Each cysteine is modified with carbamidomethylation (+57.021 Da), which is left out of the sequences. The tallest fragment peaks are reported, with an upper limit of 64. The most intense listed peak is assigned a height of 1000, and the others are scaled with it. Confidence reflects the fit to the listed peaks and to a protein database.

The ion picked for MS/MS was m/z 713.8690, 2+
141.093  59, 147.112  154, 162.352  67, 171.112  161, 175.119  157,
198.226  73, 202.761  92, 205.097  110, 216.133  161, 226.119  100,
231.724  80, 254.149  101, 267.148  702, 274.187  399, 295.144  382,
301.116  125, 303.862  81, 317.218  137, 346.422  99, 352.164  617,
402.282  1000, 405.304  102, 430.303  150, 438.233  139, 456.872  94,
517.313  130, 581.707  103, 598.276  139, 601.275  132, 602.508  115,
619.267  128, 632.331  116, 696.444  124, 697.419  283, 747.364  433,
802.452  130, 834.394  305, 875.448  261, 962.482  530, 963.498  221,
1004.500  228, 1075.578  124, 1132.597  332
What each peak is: 147.112: y1 | 402.282: y3 | 517.313: y4 | 632.331: y5 | 747.364: y6 | 875.448: y7 | 438.233: y7++ | 962.482: y8 | 1075.578: y9 | 1132.597: y10 | 295.144: b2 | 352.164: b3 | 267.148: a2 | 171.112: internal GL | 205.097: internal FG | 216.133: internal SK
Best hit: FFGLSKDDDVRK (99%)
PTMs: none | Molecular formula: C64H99N17O20 | Bond coverage: 9 of 11 | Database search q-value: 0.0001 | Species: Madurella mycetomatis | Measured neutral mass: 1425.723 Da | Order taken from the database: V10-R11

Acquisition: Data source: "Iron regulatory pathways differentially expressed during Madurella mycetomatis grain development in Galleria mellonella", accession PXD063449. The sample was taken from Madurella mycetomatis. Recorded for this sample: strain: MM55; material: mycelia; treatment: iron limitation; time: 7 days; medium: iron-deplete yeast nitrogen base with glucose and glutamine, pH 6.5; extract: SDS lysate, FASP tryptic digest. Peptides were generated by digestion with trypsin. Fragmentation by HCD; spectra measured on Q Exactive.